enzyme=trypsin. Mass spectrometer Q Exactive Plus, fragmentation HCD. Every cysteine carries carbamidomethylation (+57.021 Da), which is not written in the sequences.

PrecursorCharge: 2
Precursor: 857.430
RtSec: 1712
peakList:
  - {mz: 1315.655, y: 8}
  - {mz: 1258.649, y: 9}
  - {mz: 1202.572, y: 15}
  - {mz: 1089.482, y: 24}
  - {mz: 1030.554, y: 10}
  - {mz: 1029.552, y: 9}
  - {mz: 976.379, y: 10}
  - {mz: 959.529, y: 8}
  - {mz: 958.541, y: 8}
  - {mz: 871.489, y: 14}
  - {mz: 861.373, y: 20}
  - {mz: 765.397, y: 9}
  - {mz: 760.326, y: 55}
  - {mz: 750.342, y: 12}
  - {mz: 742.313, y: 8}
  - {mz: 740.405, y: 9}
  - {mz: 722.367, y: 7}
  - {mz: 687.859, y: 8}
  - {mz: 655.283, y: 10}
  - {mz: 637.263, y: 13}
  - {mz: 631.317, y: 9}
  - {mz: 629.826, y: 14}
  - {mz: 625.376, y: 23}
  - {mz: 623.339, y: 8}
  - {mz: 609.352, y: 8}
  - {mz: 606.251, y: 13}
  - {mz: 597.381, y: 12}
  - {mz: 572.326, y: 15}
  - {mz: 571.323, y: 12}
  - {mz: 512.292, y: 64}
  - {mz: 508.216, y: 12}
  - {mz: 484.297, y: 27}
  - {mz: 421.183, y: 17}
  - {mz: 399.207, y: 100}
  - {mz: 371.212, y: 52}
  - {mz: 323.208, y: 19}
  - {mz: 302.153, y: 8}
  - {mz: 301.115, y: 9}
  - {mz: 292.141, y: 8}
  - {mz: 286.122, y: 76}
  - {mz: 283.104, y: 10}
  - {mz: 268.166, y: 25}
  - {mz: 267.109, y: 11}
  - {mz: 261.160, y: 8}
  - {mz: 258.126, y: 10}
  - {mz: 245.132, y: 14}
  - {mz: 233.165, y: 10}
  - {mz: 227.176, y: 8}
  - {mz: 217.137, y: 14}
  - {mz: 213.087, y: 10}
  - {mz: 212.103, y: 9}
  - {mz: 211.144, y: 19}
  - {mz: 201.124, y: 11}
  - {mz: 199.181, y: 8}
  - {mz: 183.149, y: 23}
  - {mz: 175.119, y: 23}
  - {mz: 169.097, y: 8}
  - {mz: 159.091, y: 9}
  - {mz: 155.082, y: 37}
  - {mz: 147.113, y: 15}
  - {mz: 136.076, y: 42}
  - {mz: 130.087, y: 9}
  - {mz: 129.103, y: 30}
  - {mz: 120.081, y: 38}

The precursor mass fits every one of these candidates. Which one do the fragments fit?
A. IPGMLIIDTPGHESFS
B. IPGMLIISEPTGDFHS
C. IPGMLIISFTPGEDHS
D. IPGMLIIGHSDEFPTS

A, which is IPGMLIIDTPGHESFS. b and y ion matches: 13 for A, 9 for B, 9 for C and 8 for D.

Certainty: confident, 99%
Marked peaks:
120.08: imm. F
183.15: a2
211.14: b2
268.17: b3
286.12: internal PGM
292.14: internal PGH
302.15: internal GML
371.21: a4
399.21: b4
421.18: internal PGHE
484.30: a5
508.22: internal PGHES
512.29: b5
597.38: a6
606.25: y5
623.34: b12(2+)
625.38: b6
655.28: internal PGHESF
687.86: b13(2+)
722.37: b14-H2O(2+)
742.31: y7-H2O
760.33: y7
861.37: y8
1089.48: y10
1202.57: y11
1315.66: y12